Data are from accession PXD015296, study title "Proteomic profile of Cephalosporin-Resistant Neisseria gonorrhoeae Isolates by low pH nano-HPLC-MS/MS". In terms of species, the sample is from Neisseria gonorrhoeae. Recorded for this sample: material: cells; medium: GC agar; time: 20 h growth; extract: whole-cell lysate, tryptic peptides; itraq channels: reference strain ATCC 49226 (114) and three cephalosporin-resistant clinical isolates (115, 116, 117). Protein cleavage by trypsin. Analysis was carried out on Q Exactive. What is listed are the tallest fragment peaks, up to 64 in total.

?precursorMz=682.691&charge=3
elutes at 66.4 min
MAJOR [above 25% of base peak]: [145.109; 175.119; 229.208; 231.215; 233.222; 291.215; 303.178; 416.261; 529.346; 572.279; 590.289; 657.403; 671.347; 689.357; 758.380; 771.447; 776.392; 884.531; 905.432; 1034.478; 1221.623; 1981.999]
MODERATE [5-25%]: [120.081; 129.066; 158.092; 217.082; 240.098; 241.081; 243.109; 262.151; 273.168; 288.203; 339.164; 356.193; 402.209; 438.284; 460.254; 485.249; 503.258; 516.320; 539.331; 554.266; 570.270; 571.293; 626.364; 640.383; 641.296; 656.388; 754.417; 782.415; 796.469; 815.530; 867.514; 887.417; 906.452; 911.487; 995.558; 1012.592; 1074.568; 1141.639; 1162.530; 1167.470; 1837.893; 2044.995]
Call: [iTRAQ4plex]-QETSVSEEQLNQLIQR
Reliability: confident
Monoisotopic mass: 2045.0511 Da
Share of listed intensity explained: 58%
Bond coverage: 15 of 15
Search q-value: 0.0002
Peak annotations: 145.109 [cleaved tag], 158.092 [y1-NH3+], 175.119 [y1+], 217.082 [int. SE], 243.109 [int. NQ], 273.168 [b1+], 303.178 [y2+], 356.193 [int. QLN], 402.209 [b2+], 416.261 [y3+], 485.249 [b3-H2O+], 503.258 [b3+], 529.346 [y4+], 572.279 [b4-H2O+], 590.289 [b4+], 640.383 [y5-NH3+], 657.403 [y5+], 671.347 [b5-H2O+], 689.357 [b5+], 754.417 [y6-NH3+], 758.380 [b6-H2O+], 771.447 [y6+], 776.392 [b6+], 884.531 [y7+], 887.417 [b7-H2O+], 905.432 [b7+], 995.558 [y8-NH3+], 1012.592 [y8+], 1034.478 [b8+], 1141.639 [y9+], 1162.530 [b9+]
Probable co-eluting peptide: [iTRAQ4plex]-FYDAVSTFK[iTRAQ4plex], 2+, precursor 683.37. Ions: 291.215 [y1+], 438.284 [y2+], 539.331 [y3+], 570.270 [b3+], 626.364 [y4+], 796.469 [y6+]